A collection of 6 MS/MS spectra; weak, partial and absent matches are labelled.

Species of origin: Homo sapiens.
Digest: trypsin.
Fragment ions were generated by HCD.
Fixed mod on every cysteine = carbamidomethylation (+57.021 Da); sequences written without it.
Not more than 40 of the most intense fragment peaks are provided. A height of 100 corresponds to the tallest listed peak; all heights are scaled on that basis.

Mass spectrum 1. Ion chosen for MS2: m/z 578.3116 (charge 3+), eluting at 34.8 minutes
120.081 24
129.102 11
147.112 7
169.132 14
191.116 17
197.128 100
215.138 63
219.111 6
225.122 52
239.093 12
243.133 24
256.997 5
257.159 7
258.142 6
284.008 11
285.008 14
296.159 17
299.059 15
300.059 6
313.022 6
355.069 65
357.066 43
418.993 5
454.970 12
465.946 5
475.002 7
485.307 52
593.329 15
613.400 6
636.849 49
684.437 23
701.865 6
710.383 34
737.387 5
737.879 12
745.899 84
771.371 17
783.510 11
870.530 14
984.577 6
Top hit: (+42.01)-SIAFSSNNSVAKPIQK (very high, 99%)
Calculated mass: 1731.9155 Da; Precursor mass error: -1.5 ppm; Protein: Arginine/serine-rich protein 1 (RSRP1, Q9BUV0)
Marked peaks: 120.081 [F immonium], 129.102 [y1-H2O+], 147.112 [y1+], 191.116 [int(AF-CO)], 215.138 [a2+], 219.111 [int(AF)], 225.122 [b2-H2O+], 243.133 [b2+], 257.159 [y2-H2O+], 258.142 [y2-NH3+], 296.159 [b3-H2O+], 485.307 [y4+], 593.329 [y11++], 613.400 [y5+], 636.849 [y12++], 684.437 [y6+], 701.865 [y13-NH3++], 710.383 [y13++], 737.387 [y14-NH3++], 745.899 [y14++], 783.510 [y7+], 870.530 [y8+], 984.577 [y9+]

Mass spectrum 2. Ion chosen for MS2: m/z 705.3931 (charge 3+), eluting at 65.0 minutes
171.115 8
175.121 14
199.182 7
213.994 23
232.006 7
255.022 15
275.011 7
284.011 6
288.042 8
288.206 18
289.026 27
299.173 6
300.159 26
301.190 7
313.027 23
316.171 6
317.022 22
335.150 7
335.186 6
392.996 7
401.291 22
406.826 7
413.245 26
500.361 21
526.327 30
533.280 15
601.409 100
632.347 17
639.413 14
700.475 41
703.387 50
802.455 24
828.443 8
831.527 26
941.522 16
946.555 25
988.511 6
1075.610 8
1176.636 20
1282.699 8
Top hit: IGEILIQGLTEDMVTVLIR selected as M+1 (moderate, 75%) / IGEILIQ(+0.98)GLTEDMVTVLIR (very low, 15%)
A deamidated peptide is hard to tell from a heavier isotope of the unmodified one.
Protein: E3 ubiquitin-protein ligase HUWE1 (HUWE1, Q7Z6Z7)
Marked peaks for the leading candidate: 171.115 [b2+], 175.121 [y1+], 288.206 [y2+], 299.173 [int(IQG)], 300.159 [b3+], 401.291 [y3+], 413.245 [b4+], 500.361 [y4+], 526.327 [b5+], 601.409 [y5+], 639.413 [b6+], 700.475 [y6+], 831.527 [y7+], 946.555 [y8+], 1176.636 [y10+], 1282.699 [b12+]

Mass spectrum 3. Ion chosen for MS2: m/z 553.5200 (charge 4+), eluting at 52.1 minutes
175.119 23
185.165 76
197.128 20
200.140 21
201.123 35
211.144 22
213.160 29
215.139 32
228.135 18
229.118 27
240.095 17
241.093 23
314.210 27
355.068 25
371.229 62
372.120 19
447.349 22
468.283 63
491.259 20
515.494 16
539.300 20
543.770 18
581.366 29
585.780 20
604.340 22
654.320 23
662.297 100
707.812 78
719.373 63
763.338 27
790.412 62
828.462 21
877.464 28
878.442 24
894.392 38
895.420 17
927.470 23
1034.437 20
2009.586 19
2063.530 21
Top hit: KLEPLSQ(+0.98)DEDQHADLTQSR (low, 60%) / KLEPLSQDEDQHADLTQSR selected as M+1 (low, 40%)
A deamidated peptide is hard to tell from a heavier isotope of the unmodified one.
Protein: Deoxyhypusine synthase (DHPS, P49366)
Marked peaks for the leading candidate: 175.119 [y1+], 371.229 [b3+], 468.283 [b4+], 491.259 [y4+], 581.366 [b5+], 585.780 [y10++], 604.340 [y5+], 707.812 [y12++], 719.373 [y6+], 763.338 [y13-H2O++], 790.412 [y7+], 927.470 [y8+]

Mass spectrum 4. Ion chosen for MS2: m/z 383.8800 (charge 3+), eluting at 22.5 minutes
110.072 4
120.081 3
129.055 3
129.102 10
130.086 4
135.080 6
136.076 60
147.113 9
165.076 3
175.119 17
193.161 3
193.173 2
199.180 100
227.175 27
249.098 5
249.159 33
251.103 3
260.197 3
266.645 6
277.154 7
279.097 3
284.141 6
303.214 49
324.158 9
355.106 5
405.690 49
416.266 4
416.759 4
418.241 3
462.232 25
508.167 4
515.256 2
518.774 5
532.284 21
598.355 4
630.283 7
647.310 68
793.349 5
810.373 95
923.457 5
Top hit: LLIYDNN(+0.98)KR (very high, 99%)
Calculated mass: 1148.6190 Da; Precursor mass error: -0.7 ppm; Protein: Immunoglobulin lambda variable 1-51 (IGLV1-51, P01701)
Marked peaks: 136.076 [Y immonium], 175.119 [y1+], 199.180 [a2+], 227.175 [b2+], 249.159 [int(IY-CO)], 251.103 [int(YD-CO)], 266.645 [y4++], 277.154 [int(IY)], 279.097 [int(YD)], 303.214 [y2+], 324.158 [y5++], 405.690 [y6++], 418.241 [y3+], 462.232 [y7++], 508.167 [int(YDNN(+0.98))], 515.256 [y4-NH3+], 518.774 [y8++], 532.284 [y4+], 630.283 [y5-NH3+], 647.310 [y5+], 793.349 [y6-NH3+], 810.373 [y6+], 923.457 [y7+]

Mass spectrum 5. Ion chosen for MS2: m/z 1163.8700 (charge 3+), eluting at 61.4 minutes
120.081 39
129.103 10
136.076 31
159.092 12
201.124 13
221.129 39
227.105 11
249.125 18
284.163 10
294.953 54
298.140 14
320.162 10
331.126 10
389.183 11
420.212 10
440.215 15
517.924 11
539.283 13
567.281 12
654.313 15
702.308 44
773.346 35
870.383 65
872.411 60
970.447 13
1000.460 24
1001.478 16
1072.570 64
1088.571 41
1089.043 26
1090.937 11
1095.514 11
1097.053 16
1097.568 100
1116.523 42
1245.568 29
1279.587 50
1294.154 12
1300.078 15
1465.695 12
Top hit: AFDPEAAAVQPYQDQTYQSVYFVSESFSDAK selected as M+1 (very low, 35%) / AFDPEAAAVQPYQDQ(+0.98)TYQSVYFVSESFSDAK (very low, 20%) / AFDPEAAAVQPYQ(+0.98)DQTYQSVYFVSESFSDAK (very low, 15%) / AFDPEAAAVQPYQDQTYQ(+0.98)SVYFVSESFSDAK (very low, 15%)
Protein: Tyrosine 3-monooxygenase (TH, P07101)
Marked peaks for the leading candidate: 120.081 [F immonium], 129.103 [y1-H2O+], 136.076 [Y immonium], 201.124 [y2-NH3+], 298.140 [int(PEA)], 389.183 [int(QPY)], 420.212 [y4+], 440.215 [int(PEAAA)], 539.283 [int(PEAAAV)], 567.281 [y5+], 654.313 [y6+], 702.308 [b7+], 773.346 [b8+], 870.383 [y8+], 872.411 [b9+], 1000.460 [b10+], 1116.523 [y10+], 1279.587 [y11+], 1300.078 [y22-H2O++], 1465.695 [y13+]

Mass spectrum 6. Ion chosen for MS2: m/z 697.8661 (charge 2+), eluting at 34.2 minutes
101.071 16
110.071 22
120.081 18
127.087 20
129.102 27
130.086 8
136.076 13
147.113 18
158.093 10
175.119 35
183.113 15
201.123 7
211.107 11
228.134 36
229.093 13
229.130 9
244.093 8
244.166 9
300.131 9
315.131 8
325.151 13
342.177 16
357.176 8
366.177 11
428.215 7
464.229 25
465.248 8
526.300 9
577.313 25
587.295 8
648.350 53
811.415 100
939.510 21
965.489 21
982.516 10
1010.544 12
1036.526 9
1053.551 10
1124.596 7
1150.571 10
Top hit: LNNAK(+43.01)YAISMAR (very high, 98%)
Calculated mass: 1393.7136 Da; Precursor mass error: +2.9 ppm; Protein: Plastin-2 (LCP1, P13796)
Marked peaks: 136.076 [Y immonium], 158.093 [y1-NH3+], 175.119 [y1+], 183.113 [int(IS-H2O)], 201.123 [int(IS)], 211.107 [b2-NH3+], 228.134 [b2+], 229.093 [int(NN)], 229.130 [y2-NH3+], 300.131 [int(NNA)], 325.151 [b3-NH3+], 342.177 [b3+], 464.229 [y4+], 577.313 [y5+], 648.350 [y6+], 811.415 [y7+], 965.489 [y8-NH3+], 982.516 [y8+], 1036.526 [y9-NH3+], 1053.551 [y9+], 1150.571 [y10-NH3+]